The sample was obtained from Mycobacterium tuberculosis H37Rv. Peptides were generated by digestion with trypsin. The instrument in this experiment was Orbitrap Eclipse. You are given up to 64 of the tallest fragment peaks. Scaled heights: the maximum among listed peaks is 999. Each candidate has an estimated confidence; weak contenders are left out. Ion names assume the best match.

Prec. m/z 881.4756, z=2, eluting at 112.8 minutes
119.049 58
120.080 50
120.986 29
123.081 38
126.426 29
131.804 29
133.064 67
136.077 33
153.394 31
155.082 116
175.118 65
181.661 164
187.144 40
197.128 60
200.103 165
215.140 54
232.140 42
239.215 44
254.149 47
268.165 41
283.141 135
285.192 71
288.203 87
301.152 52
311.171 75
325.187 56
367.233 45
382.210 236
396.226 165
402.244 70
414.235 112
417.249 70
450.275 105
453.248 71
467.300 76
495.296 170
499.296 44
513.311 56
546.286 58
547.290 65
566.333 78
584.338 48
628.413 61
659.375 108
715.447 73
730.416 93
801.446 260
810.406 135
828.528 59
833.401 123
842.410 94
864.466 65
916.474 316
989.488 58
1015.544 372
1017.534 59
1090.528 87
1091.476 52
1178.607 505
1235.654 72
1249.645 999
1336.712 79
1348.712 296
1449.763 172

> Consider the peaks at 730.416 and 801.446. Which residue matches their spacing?
Peak-to-peak difference 71.030; matches alanine (A), residue mass 71.037.

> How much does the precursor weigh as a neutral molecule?
From (m/z − 1.00728) × 2 we get 1760.937 Da.

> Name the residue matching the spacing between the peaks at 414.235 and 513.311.
The match is valine (V): gap 99.076, residue mass 99.068.

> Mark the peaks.
Imm-Y 136.077
y1 175.118
LT-CO internal 187.144
LT-H2O internal 197.128
b3 200.103
LT internal 215.140
y2 288.203
b5-H2O 396.226
b5 414.235
y3 417.249
b6-H2O 495.296
b6 513.311
y4 546.286
b7-H2O 566.333
b7 584.338
y5 659.375
y6 730.416
y7 801.446
y8 916.474
y9 1015.544
y10 1178.607
y11 1249.645
y12 1348.712
y13 1449.763

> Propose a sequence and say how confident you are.
AGALTVAYVDAALEELR
Reliability: almost certain, 99%

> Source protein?
Ribonuclease VapC3 (vapC3, P9WFB7), residues 62 to 78.